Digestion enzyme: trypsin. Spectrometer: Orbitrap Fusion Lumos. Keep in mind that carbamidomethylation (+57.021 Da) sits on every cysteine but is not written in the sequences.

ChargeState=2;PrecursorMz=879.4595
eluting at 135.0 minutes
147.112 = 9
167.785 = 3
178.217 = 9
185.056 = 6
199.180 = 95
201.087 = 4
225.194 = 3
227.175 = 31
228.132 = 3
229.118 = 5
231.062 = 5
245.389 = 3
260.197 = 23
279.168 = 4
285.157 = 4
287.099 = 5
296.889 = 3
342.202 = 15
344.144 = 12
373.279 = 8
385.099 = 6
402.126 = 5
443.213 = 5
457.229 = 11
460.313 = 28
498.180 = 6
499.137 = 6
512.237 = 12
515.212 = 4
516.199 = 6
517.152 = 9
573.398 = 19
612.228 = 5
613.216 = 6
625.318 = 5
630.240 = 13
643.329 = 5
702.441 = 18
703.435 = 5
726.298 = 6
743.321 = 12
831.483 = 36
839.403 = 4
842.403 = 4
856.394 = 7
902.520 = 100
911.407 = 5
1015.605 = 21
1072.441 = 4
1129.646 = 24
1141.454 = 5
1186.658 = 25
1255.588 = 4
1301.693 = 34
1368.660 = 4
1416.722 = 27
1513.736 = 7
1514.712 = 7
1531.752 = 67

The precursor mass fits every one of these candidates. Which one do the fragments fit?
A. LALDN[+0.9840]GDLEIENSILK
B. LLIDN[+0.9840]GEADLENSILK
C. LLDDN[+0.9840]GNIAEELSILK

LLDDN[+0.9840]GNIAEELSILK, choice C.

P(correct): 0.99
Ion assignments: 147.112: y1, 199.180: a2, 201.087: int AE, 227.175: b2, 229.118: int LD, 231.062: int DD, 260.197: y2, 285.157: int GNI, 287.099: int N[+0.9840]GN, 342.202: b3, 344.144: int LDD, 373.279: y3, 402.126: int DN[+0.9840]GN, 443.213: int IAEE, 457.229: b4, 460.313: y4, 573.398: y5, 702.441: y6, 726.298: b7-NH3, 743.321: b7, 831.483: y7, 902.520: y8, 1015.605: y9, 1129.646: y10, 1186.658: y11, 1301.693: y12, 1416.722: y13, 1513.736: y14-H2O, 1514.712: y14-NH3, 1531.752: y14